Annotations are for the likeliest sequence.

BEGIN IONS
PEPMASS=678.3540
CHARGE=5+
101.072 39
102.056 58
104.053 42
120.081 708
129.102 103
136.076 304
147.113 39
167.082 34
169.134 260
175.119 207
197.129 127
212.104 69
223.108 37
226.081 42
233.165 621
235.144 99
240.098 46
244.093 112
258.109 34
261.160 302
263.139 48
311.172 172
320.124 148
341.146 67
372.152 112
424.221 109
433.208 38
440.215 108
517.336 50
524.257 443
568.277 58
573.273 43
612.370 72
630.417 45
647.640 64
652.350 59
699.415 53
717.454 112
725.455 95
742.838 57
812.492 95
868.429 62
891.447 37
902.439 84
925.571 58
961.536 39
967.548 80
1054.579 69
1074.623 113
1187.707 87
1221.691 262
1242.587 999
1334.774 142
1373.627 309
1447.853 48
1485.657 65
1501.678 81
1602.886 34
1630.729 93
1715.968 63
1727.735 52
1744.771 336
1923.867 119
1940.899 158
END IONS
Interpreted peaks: {"101.07": "Q immonium", "102.06": "E immonium", "104.05": "M immonium", "120.08": "F immonium", "136.08": "Y immonium", "169.13": "int(PV-CO)", "175.12": "y1+", "197.13": "int(PV)", "212.10": "int(PN)", "226.08": "int(NE-H2O)", "233.17": "a2+", "235.14": "int(YV-CO)", "240.10": "int(EQ-H2O)", "244.09": "int(NE)", "258.11": "int(EQ)", "261.16": "b2+", "263.14": "int(YV)", "311.17": "int(PVN)", "341.15": "int(PNE)", "372.15": "int(NEQ)", "424.22": "b3+", "440.22": "int(PVNE)", "524.26": "y4+", "568.28": "int(PVNEQ)", "573.27": "y9++", "647.64": "y16+++", "652.35": "y5+", "742.84": "y12-NH3++", "902.44": "y7+", "1221.69": "b11+", "1242.59": "y10+", "1334.77": "b12+", "1373.63": "y11+", "1447.85": "b13+", "1501.68": "y12+", "1630.73": "y13+", "1727.74": "y14-NH3+", "1744.77": "y14+", "1923.87": "y16-NH3+", "1940.90": "y16+"}
Rank 1: FIYVSLGKIEALLPVNEQMPNESYKPHDR - 0.99
Precursor mass error: +0.1 ppm
Species: Bacillus subtilis
Order not fixed by the main ion series: F1-I2, V4-A11, P14-V15, N21-E22, S23-Y24, P26-D28

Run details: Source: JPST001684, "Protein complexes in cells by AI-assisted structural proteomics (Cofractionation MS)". In terms of species, the sample is from Bacillus subtilis subsp. subtilis str. 168. Conditions of this sample: strain: 168. Cleavage enzyme: trypsin. The instrument in this experiment was Q Exactive.